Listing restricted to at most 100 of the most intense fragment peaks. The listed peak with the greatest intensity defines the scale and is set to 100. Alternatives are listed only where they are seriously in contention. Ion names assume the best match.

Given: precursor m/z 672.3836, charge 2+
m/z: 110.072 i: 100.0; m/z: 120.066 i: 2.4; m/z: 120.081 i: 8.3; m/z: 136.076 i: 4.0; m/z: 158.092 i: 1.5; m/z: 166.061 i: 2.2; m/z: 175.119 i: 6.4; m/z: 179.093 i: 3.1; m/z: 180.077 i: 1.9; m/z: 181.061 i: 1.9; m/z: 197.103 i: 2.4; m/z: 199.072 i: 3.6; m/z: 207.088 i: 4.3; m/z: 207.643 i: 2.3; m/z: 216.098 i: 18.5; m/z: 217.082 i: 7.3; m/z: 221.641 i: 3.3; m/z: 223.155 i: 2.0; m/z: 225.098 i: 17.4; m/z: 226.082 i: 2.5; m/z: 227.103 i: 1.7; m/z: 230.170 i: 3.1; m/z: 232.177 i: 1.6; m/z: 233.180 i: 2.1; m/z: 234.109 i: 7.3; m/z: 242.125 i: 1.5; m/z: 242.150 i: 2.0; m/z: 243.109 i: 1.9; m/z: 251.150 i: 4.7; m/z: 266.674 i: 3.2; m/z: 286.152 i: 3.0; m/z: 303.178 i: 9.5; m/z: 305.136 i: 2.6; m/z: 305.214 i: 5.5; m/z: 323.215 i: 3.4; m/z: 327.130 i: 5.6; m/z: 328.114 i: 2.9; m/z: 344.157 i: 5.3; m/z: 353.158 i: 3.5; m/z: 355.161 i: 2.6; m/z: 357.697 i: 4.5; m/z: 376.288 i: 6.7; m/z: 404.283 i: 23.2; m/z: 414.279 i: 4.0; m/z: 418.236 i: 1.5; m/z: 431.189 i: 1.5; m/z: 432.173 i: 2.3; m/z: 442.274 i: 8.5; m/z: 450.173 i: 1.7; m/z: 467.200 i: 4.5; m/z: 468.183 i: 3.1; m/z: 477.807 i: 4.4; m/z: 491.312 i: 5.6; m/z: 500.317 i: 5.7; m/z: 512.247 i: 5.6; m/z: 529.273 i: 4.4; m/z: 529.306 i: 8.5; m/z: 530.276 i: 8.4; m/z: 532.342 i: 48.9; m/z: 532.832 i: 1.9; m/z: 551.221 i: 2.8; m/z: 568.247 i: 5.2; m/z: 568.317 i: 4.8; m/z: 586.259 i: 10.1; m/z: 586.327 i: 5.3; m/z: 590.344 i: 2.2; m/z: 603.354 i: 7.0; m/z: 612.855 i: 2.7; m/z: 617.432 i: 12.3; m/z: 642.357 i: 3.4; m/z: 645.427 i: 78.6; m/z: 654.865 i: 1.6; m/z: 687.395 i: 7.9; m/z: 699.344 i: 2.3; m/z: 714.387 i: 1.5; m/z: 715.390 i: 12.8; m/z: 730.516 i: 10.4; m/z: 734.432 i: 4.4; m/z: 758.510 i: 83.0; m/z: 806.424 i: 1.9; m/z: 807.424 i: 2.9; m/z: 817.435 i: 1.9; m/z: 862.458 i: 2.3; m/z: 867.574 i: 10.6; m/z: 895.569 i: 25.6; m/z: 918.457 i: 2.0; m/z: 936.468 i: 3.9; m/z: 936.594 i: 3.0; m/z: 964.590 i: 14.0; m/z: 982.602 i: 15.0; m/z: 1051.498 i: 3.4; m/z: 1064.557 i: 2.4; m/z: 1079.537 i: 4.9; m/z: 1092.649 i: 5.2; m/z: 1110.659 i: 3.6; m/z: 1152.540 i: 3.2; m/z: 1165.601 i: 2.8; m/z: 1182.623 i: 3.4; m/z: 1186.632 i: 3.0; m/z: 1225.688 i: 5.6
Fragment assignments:
  110.072 imm. H
  120.066 y1
  197.103 HS-CO internal
  207.088 HS-H2O internal
  216.098 y2-H2O
  217.082 y2-NH3
  223.155 LH-CO internal
  225.098 HS internal
  234.109 y2
  242.150 QL internal
  243.109 QN internal
  251.150 LH internal
  305.214 intact tag
  344.157 y3-H2O
  353.158 HSQ internal
  376.288 a1
  404.283 b1
  431.189 y4-H2O
  432.173 y4-NH3
  467.200 HSQN internal
  532.342 b2
  568.247 y5-H2O
  586.259 y5
  612.855 b8++
  617.432 a3
  645.427 b3
  699.344 y6
  730.516 a4
  758.510 b4
  867.574 a5
  895.569 b5
  964.590 b6-H2O
  982.602 b6
  1092.649 b7-H2O
  1110.659 b7
Rank 1: [TMTpro]-VQLLHSQNT [almost certain]
PTMs: a TMTpro tag on the N-terminus; Calculated monoisotopic mass: 1342.7530 Da; Precursor error: -0.2 ppm; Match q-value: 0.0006; Precursor neutral mass: 1342.753 Da; Peptide ends: one end was not made by the enzyme; Order not shown by the fragments: none

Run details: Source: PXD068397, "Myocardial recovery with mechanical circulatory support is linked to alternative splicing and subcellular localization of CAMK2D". Species: Homo sapiens. Protease for the digest: trypsin. MS/MS acquired on Q Exactive HF-X. Charge deconvolution was applied to those fragments whose charge was readable.